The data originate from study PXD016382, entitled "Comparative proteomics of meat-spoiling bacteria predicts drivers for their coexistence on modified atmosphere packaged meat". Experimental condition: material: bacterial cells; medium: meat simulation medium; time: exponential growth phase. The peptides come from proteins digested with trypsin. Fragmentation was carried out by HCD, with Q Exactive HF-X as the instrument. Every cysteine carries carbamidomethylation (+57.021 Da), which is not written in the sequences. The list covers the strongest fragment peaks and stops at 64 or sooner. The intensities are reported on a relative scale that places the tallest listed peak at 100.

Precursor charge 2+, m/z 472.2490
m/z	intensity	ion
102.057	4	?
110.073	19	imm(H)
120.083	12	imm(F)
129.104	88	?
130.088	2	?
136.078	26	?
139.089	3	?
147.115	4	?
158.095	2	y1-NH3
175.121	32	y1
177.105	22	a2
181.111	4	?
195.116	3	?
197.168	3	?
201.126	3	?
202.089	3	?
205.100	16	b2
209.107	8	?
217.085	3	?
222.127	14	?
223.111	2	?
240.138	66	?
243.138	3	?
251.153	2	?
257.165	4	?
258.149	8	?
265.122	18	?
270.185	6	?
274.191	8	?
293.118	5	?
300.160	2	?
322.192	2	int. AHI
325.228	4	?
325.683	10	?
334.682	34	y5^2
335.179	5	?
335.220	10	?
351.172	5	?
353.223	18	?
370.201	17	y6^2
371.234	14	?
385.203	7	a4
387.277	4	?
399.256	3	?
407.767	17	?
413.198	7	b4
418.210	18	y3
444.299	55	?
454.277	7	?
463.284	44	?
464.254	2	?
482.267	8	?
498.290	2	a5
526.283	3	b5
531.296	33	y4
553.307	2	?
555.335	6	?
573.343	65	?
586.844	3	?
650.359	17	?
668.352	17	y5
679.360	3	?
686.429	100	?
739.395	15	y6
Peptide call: GFAHIQDR [80%]; else GFAHLQDR [15%]